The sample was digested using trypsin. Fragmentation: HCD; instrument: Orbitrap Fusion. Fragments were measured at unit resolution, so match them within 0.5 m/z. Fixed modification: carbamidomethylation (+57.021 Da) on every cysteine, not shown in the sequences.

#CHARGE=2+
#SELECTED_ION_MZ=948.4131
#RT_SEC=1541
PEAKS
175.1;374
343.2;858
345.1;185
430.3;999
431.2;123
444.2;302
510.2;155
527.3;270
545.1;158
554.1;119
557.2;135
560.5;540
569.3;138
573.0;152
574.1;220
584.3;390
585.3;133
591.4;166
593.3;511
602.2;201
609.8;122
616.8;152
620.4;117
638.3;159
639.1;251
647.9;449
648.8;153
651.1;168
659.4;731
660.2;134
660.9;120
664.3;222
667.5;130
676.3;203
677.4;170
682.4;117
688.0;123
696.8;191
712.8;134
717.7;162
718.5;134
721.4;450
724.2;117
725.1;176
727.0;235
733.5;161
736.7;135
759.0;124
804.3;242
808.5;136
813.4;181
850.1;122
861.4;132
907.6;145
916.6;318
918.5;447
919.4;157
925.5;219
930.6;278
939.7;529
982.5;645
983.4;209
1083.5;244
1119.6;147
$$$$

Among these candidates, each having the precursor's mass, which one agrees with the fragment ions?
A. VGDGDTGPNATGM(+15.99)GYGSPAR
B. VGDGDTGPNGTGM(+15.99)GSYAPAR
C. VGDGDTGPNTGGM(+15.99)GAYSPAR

C (VGDGDTGPNTGGM(+15.99)GAYSPAR). b and y ions with a match: 11 for A, 13 for B and 16 for C.

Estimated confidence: confident
Fragment ions: [(175.1, "y1"), (343.2, "y3"), (430.3, "y4"), (431.2, "y4 isotope"), (444.2, "b5"), (527.3, "b6-H2O"), (545.1, "b6"), (584.3, "b7-H2O"), (585.3, "b7-H2O isotope"), (593.3, "y5"), (602.2, "b7"), (647.9, "y13^2+"), (664.3, "y6"), (676.3, "y14^2+"), (721.4, "y7"), (727.0, "y15^2+"), (813.4, "b9"), (925.5, "y9"), (939.7, "precursor-H2O^2+"), (982.5, "y10"), (983.4, "y10 isotope"), (1083.5, "y11")]